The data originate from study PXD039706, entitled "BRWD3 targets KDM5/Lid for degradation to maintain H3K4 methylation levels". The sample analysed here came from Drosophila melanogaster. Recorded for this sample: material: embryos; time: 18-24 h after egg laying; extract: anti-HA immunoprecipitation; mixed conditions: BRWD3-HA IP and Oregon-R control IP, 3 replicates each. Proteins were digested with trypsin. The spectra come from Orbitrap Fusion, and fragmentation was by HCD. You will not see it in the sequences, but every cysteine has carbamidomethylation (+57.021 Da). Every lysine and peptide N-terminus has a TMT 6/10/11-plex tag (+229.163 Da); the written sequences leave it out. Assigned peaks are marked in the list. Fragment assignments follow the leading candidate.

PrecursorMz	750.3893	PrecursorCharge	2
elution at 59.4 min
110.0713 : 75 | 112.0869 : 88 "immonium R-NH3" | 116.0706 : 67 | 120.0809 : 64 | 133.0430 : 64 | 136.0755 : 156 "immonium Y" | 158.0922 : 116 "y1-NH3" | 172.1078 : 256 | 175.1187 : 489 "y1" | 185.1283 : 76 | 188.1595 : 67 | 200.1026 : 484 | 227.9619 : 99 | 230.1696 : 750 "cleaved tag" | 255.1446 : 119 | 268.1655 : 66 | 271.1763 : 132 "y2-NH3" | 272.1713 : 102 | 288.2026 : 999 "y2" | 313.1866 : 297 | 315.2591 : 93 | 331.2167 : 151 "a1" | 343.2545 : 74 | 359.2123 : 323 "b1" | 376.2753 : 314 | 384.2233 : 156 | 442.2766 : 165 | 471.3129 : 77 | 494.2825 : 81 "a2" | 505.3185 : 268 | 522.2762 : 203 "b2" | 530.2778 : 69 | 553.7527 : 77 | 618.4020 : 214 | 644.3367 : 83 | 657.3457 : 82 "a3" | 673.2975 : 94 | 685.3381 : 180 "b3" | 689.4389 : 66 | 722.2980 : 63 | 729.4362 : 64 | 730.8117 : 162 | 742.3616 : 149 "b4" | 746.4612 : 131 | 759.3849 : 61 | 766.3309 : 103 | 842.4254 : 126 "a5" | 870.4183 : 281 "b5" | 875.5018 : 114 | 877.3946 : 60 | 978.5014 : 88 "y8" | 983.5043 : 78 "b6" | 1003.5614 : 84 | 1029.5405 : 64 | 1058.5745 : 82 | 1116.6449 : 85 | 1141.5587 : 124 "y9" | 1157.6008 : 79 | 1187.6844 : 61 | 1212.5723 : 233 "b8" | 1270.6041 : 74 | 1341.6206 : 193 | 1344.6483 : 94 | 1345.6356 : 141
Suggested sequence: EYYGQLNDLR (near certain, 99%)
Elemental formula: C64[13C]4H103N16[15N]O21; Mass error: +1.4 ppm; Matched intensity: 48%; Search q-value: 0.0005